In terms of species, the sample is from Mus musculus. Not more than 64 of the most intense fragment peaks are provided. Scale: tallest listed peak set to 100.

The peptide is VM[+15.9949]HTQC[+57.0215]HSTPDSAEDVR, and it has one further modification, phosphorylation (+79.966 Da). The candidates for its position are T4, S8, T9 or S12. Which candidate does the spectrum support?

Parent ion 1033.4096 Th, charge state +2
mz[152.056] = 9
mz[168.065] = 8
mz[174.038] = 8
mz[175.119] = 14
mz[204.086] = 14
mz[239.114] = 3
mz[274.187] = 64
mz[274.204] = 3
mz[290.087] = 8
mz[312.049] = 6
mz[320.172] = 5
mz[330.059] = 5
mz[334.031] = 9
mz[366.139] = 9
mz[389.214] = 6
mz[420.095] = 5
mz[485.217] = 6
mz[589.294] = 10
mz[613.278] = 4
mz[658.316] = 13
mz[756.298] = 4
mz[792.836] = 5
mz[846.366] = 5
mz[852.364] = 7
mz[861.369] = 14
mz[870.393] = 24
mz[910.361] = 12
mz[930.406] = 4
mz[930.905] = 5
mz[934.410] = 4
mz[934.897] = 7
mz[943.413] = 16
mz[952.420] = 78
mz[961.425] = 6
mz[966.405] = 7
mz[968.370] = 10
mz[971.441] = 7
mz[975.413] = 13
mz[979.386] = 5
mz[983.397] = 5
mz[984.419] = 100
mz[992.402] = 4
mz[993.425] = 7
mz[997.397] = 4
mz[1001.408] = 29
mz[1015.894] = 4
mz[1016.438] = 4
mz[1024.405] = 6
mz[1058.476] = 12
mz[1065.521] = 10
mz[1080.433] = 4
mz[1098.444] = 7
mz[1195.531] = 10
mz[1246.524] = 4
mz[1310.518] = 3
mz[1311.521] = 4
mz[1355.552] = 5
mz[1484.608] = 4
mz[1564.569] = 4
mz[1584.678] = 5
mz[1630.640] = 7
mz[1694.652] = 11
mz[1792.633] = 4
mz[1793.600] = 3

Looking at y(8) at 968.370, b(9) at 1098.444 and b(11) at 1310.518, the match is with S12, not with T9. Modification at S12 explains y(8) at 968.370, b(8) at 997.397 and b(9) at 1098.444; modification at S8 does not. Evidence: b(4) at 485.217, y(8) at 968.370 and b(9) at 1098.444. Fits S12. Does not fit T4. The modification lies on S12, hence VM[+15.9949]HTQC[+57.0215]HSTPDS[+79.9663]AEDVR.

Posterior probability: 99%
Explained peaks: 175.12 y(1); 239.11 int HT; 274.19 y(2); 320.17 b(3)-CH4SO; 389.21 y(3); 485.22 b(4); 589.29 y(5); 613.28 b(5); 658.32 y(6)-H3PO4; 756.30 y(6); 792.84 y(14)-H3PO4^2+; 846.37 b(7)-CH4SO; 861.37 y(15)-H3PO4^2+; 870.39 y(8)-H3PO4; 910.36 b(7); 968.37 y(8); 971.44 y(9)-H3PO4; 979.39 b(8)-H2O; 984.42 precursor-H3PO4^2+; 997.40 b(8); 1001.41 precursor-CH4SO^2+; 1024.41 precursor-H2O^2+; 1058.48 y(10)-H3PO4; 1080.43 b(9)-H2O; 1098.44 b(9); 1246.52 b(11)-CH4SO; 1310.52 b(11); 1311.52 b(11) 13C; 1355.55 y(12)-H3PO4; 1564.57 y(13)-NH3; 1584.68 y(14)-H3PO4; 1694.65 b(15)-H3PO4; 1792.63 b(15)